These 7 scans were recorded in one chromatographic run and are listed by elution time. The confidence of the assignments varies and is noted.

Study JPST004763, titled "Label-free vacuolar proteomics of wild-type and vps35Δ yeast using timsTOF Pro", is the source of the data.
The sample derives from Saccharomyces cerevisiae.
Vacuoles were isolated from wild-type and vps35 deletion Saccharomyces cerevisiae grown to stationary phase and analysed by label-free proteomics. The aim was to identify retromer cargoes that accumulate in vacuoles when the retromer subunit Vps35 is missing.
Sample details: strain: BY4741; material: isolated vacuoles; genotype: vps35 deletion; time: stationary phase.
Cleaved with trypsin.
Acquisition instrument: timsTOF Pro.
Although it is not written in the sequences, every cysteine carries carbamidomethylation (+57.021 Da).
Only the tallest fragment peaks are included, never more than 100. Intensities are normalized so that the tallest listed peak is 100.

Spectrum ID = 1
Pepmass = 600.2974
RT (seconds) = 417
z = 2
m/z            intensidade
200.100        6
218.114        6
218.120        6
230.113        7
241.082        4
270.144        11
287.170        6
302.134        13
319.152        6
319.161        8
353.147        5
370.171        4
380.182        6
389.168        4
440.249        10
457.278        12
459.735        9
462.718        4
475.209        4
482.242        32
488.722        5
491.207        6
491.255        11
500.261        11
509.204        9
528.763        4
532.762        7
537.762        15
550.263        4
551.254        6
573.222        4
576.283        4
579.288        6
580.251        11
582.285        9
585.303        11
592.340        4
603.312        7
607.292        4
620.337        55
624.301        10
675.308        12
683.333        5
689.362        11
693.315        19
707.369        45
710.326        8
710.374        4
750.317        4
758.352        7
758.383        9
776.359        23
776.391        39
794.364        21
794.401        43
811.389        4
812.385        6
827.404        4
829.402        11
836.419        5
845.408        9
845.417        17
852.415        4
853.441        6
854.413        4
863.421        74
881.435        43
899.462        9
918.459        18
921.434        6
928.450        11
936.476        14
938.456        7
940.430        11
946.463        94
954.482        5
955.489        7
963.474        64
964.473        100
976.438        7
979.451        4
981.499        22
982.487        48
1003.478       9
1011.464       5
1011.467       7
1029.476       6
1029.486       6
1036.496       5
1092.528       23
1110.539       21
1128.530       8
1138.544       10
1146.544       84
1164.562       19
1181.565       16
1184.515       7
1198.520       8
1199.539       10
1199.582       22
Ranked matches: unknown

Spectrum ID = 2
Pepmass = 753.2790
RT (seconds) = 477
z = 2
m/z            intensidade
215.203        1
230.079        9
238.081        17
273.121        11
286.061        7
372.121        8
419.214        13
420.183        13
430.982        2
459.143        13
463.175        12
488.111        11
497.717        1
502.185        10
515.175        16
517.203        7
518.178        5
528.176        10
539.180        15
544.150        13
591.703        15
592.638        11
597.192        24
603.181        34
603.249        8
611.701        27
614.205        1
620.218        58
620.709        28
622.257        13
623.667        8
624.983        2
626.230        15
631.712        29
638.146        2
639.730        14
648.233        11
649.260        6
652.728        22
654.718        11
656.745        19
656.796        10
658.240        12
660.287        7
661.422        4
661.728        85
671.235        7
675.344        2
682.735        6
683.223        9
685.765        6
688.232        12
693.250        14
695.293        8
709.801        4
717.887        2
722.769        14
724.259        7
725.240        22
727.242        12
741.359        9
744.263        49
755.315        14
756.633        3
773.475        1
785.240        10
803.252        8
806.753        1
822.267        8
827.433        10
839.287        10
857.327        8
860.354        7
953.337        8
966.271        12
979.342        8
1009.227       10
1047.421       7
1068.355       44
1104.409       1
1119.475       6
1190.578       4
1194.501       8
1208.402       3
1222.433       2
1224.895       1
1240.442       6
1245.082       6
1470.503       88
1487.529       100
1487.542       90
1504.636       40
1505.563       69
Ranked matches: no confident match

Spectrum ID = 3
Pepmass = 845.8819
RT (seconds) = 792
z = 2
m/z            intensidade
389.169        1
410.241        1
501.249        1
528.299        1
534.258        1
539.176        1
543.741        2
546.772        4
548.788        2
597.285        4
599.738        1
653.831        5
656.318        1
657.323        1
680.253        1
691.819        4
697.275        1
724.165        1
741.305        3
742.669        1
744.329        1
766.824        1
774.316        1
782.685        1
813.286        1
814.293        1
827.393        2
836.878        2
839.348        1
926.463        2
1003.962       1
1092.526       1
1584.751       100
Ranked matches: unidentified

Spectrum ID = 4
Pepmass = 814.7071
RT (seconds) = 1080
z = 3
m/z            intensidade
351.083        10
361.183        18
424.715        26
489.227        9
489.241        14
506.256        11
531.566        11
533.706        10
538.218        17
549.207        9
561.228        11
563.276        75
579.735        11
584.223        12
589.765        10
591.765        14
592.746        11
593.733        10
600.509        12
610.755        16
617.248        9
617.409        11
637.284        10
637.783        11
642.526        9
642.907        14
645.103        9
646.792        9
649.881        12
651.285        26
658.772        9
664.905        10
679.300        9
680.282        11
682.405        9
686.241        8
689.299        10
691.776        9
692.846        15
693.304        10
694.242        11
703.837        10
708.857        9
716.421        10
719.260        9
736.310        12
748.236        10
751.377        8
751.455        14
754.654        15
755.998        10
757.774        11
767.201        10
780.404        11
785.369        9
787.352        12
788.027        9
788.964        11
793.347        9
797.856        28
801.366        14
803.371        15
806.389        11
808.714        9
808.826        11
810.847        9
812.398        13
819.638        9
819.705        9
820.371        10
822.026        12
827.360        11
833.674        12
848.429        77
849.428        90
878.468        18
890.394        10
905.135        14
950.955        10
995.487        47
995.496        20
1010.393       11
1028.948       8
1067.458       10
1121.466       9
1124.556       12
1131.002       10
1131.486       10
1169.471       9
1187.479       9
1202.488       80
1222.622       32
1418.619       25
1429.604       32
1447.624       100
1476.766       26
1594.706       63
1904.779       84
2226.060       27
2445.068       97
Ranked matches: no reliable match

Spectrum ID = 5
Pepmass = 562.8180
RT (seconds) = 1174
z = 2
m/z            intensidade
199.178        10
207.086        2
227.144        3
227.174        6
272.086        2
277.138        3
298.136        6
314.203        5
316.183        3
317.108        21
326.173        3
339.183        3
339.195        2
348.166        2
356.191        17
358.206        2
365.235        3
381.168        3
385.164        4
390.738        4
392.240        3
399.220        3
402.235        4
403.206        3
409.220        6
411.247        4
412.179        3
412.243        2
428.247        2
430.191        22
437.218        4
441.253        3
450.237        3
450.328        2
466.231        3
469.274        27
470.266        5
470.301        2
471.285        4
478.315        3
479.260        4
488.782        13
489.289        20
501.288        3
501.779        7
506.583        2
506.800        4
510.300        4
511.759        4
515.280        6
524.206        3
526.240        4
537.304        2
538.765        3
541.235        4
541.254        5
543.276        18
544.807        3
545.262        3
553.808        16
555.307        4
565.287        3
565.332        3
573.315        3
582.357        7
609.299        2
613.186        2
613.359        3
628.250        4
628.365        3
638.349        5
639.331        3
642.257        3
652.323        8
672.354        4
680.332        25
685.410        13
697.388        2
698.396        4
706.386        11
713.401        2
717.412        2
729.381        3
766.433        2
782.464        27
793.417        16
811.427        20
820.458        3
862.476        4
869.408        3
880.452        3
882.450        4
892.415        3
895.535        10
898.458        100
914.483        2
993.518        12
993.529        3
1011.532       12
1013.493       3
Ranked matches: no peptide assigned

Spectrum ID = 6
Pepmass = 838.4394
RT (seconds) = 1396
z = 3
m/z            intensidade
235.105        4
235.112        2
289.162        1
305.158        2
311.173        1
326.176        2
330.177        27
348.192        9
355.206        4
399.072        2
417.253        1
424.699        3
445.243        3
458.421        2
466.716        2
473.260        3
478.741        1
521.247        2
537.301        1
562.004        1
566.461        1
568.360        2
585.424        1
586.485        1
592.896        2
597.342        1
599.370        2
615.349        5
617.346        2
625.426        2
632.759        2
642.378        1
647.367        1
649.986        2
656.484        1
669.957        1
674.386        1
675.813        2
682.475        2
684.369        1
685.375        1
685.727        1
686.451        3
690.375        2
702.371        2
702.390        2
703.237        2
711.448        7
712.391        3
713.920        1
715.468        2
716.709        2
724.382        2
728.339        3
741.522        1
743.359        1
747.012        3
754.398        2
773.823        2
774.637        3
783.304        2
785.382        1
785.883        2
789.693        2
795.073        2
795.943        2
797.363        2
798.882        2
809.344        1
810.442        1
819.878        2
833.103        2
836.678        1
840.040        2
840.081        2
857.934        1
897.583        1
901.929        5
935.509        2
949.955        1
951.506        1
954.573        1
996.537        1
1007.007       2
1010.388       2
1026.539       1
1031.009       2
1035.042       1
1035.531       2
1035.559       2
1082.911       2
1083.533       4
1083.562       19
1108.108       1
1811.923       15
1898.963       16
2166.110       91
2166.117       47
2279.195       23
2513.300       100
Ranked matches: no peptide assigned

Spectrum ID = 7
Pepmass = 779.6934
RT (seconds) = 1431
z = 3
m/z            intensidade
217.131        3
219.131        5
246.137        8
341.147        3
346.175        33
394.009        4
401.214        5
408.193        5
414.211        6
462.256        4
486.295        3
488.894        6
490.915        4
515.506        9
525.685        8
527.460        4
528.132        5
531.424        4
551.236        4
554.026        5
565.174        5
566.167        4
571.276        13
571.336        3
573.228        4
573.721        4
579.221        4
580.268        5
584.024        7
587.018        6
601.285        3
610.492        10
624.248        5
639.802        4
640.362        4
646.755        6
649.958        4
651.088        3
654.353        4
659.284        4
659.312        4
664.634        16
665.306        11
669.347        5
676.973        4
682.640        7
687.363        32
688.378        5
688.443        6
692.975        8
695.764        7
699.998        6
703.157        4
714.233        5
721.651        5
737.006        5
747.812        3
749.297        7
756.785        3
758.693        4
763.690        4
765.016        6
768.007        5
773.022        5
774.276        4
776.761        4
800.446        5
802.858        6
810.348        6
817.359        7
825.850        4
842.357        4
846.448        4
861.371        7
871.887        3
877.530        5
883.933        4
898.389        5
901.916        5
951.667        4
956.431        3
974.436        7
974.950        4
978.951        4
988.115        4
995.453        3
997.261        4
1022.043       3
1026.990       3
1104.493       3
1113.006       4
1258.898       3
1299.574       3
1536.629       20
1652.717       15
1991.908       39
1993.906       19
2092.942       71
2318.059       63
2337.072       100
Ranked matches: unidentified